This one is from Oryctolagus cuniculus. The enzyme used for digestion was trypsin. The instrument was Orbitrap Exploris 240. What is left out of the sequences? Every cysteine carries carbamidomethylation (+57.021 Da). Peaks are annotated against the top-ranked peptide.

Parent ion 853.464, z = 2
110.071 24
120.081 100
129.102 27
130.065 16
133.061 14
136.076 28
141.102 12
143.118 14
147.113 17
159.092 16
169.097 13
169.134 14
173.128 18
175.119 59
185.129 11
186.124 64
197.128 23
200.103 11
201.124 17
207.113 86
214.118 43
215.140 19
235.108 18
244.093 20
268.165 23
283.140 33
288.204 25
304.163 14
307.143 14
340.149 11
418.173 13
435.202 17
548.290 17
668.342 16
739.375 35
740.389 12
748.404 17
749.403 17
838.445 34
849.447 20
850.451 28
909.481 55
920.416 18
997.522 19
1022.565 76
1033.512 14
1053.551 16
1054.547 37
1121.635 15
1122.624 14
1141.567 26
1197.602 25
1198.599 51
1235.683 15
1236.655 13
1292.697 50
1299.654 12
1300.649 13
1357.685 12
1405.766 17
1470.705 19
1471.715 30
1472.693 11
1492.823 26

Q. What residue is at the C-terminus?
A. R, arginine.

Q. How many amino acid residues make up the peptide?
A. Peptide length = 16 residues.

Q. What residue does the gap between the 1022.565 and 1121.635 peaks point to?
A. The gap equals 99.070 and corresponds to valine (V), which has a residue mass of 99.068.

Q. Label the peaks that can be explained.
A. y1 175.119; y5 668.342; y6 739.375; y7 838.445; y8 909.481; y9 1022.565; y10 1121.635; y11 1235.683; y12 1292.697; y13 1405.766; y14 1492.823; b2 214.118; b3-H2O 283.140; a2 186.124; imm Y 136.076

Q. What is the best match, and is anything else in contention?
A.
1. NVSLGNVLAVAYTTQR (confidence 99%)

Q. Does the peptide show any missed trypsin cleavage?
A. No missed cleavages.

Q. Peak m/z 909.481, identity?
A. m/z 909.481: y8, the last 8 residues (AVAYTTQR), charge 1+.

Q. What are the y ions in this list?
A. y1, y5, y6, y7, y8, y9, y10, y11, y12, y13 and y14.

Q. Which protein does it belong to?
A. Dipeptidyl peptidase 3 (DPP3, G1T090), residues 406 to 421.